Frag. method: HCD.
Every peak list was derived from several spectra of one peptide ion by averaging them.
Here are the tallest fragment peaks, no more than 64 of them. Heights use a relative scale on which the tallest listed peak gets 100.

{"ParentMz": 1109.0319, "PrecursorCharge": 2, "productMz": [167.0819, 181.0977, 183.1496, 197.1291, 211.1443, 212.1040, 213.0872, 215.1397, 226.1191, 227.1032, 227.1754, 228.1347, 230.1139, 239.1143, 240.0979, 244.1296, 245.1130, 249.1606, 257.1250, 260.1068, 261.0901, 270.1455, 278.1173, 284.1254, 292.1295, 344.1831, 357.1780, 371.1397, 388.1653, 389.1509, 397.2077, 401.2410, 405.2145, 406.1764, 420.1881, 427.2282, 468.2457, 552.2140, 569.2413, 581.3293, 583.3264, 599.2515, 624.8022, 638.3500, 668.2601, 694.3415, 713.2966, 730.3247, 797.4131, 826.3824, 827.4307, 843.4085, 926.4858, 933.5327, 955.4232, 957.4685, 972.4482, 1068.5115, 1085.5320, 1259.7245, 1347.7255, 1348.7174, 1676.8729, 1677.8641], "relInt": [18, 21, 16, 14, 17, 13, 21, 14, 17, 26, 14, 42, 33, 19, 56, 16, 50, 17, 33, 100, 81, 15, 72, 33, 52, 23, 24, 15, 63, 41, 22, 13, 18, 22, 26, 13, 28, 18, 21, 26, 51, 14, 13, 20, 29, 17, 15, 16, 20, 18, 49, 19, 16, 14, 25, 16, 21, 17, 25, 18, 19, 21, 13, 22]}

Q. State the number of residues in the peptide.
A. Peptide length = 18 residues.

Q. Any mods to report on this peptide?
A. No modifications to list.

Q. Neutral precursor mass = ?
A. First m/z − 1.00728, then × 2: 2216.049 Da.

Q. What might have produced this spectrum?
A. LNEQMNLELYSSLLYQQM, probability 0.99

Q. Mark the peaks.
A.
228.1347 → b2+
260.1068 → y2-H2O+
261.0901 → y2-NH3+
278.1173 → y2+
357.1780 → b3+
388.1653 → y3-H2O+
389.1509 → y3-NH3+
401.2410 → internal SSLL
405.2145 → internal LYQ
406.1764 → y3+
420.1881 → internal YQQ
552.2140 → y4-NH3+
569.2413 → y4+
599.2515 → b5-NH3+
713.2966 → b6-NH3+
730.3247 → b6+
826.3824 → b7-NH3+
843.4085 → b7+
955.4232 → b8-NH3+
972.4482 → b8+
1068.5115 → b9-NH3+
1085.5320 → b9+

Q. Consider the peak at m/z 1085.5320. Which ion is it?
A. Assignment for m/z 1085.5320: b9+, i.e. the first 9 residues (LNEQMNLEL), charge 1+.